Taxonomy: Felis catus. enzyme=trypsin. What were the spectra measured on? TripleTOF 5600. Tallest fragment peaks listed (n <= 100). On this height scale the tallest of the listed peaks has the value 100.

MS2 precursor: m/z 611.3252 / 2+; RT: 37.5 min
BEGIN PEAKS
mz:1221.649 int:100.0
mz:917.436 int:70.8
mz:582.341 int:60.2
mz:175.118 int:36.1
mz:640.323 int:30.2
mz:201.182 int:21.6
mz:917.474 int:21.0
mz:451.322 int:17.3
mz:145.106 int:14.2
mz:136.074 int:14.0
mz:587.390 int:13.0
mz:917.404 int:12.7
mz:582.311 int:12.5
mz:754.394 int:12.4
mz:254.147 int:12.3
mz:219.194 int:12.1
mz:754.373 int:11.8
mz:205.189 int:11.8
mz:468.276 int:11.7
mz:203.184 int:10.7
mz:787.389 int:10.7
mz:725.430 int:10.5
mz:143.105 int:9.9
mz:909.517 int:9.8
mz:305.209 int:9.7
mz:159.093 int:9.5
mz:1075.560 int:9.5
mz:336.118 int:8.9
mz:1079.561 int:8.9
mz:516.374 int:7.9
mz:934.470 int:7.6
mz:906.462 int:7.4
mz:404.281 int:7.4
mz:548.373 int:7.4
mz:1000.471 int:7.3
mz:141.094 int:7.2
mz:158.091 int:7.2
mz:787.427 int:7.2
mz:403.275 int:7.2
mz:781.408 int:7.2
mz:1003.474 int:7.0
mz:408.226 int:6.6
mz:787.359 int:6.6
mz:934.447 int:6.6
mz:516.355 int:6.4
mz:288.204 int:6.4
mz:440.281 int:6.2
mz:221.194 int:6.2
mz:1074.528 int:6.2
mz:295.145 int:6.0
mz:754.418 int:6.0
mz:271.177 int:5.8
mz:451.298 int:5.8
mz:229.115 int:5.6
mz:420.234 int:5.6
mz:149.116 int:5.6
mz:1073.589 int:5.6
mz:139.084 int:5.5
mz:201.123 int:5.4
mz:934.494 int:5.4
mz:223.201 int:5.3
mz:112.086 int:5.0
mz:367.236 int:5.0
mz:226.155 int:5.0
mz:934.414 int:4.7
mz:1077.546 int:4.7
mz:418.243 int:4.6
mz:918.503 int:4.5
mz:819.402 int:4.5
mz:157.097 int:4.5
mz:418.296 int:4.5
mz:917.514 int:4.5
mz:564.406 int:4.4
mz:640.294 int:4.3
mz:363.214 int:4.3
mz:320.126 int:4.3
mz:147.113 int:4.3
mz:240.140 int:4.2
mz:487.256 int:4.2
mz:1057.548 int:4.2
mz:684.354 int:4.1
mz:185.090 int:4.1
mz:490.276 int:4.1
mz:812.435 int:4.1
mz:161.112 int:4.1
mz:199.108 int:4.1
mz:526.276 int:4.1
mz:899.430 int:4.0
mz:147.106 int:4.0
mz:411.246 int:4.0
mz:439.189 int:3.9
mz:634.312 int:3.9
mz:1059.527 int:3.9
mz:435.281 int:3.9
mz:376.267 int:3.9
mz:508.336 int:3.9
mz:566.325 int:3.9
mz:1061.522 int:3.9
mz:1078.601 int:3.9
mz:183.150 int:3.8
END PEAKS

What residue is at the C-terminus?
That is arginine (R).

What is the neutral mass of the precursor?
The m/z less the proton mass (1.00728), all multiplied by 2, is 1220.636 Da.

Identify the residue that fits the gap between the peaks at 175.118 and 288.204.
The gap amounts to 113.086; the matching residue is leucine or isoleucine (L/I) at residue mass 113.084.

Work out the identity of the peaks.
175.12  y1 +R
288.20  y2 +I
582.34  y4 +FF
754.39  y6 +GD
468.28  b1 +[+304.2054]-Y
640.32  b3 +GD
787.39  b4 +F
934.47  b5 +F
158.09  y1-NH3
271.18  y2-NH3
418.24  y3-NH3
440.28  a1
906.46  a5
320.13  GDF internal
408.23  FFI internal
112.09  imm R-NH3
136.07  imm Y

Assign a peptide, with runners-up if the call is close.
1. [+304.2054]-YGDFFIR 95%

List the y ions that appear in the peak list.
y1, y2, y4 and y6.